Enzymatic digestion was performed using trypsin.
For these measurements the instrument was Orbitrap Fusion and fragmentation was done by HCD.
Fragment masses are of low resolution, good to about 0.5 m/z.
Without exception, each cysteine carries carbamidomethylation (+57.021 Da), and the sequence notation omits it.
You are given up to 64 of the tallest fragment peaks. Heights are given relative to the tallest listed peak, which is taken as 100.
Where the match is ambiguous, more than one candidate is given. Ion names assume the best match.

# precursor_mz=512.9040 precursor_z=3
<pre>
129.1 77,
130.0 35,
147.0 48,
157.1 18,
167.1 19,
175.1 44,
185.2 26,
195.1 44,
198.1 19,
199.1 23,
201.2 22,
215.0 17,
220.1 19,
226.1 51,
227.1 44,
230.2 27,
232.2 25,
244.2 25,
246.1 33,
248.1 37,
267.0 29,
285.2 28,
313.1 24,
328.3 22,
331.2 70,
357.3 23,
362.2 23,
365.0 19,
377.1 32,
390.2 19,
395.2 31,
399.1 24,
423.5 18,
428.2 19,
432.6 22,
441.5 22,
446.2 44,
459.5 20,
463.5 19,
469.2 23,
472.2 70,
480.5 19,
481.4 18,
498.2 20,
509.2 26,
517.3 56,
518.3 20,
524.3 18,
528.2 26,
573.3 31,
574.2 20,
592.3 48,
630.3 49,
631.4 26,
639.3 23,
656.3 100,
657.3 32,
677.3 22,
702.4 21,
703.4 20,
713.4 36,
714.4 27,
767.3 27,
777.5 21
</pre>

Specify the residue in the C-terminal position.
K, that is, lysine.

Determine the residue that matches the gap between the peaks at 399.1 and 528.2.
Peak-to-peak difference 129.1; matches glutamate (E), residue mass 129.0.

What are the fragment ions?
147.0: y_1, 248.1: y_2, 362.2: y_3, 509.2: y_4, 399.1: b_3, 528.2: b_4, 377.1: b_6 2+, 129.1: y_1-H2O, 230.2: y_2-H2O, 244.2: b_2-H2O, 441.5: y_7 2+ or b_7 2+, 639.3: y_5-NH3 or b_5-NH3, 656.3: y_5 or b_5

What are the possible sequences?
NFHEQPQFM[+15.9949]NTK (99%)

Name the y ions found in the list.
y1, y2, y3 and y4.

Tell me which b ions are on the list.
b3, b4 and b6.